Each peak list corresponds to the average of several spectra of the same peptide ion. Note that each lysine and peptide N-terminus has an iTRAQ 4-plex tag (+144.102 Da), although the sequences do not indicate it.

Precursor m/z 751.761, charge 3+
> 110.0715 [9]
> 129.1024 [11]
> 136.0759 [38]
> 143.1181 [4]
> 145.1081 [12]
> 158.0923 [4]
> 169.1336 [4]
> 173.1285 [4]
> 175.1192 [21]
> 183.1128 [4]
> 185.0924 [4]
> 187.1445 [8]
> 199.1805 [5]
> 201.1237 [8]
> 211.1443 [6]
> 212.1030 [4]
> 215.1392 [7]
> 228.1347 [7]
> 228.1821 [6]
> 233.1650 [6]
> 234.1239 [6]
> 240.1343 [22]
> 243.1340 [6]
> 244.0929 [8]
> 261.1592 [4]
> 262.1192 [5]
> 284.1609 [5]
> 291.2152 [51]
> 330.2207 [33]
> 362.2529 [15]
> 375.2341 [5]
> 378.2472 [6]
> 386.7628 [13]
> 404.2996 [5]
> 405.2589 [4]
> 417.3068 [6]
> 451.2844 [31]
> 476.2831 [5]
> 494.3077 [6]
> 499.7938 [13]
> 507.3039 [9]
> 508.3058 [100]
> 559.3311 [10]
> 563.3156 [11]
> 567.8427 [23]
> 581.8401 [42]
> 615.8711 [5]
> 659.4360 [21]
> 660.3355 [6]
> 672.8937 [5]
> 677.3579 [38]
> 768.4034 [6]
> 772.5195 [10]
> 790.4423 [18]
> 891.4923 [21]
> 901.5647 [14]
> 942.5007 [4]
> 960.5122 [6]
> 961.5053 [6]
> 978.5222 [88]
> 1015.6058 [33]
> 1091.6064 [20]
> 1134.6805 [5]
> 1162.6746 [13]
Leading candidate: KIEIENFISTINSTISR
Match confidence: 99%
Bond coverage: 14 of 16
Matched peaks: 175.1192 is y1; 375.2341 is y3; 476.2831 is y4; 563.3156 is y5; 677.3579 is y6; 790.4423 is y7; 891.4923 is y8; 978.5222 is y9; 1091.6064 is y10; 417.3068 is b1; 659.4360 is b3; 330.2207 is b3²⁺; 772.5195 is b4; 386.7628 is b4²⁺; 901.5647 is b5; 451.2844 is b5²⁺; 1015.6058 is b6; 508.3058 is b6²⁺; 1162.6746 is b7; 581.8401 is b7²⁺; 158.0923 is y1-NH3; 660.3355 is y6-NH3; 960.5122 is y9-H2O; 961.5053 is y9-NH3; 378.2472 is b4-NH3²⁺; 499.7938 is b6-NH3²⁺; 672.8937 is b9-H2O²⁺; 1134.6805 is a7; 173.1285 is int(IS-CO); 183.1128 is int(IS-H2O); 187.1445 is int(TI-CO); 201.1237 is int(IS); 215.1392 is int(TI); 228.1347 is int(IN); 233.1650 is int(FI-CO); 234.1239 is int(NF-CO); 243.1340 is int(IE); 244.0929 is int(EN); 261.1592 is int(FI); 262.1192 is int(NF); 145.1081 is intact tag

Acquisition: Origin (species): Plasmodium falciparum. Fragmented by HCD.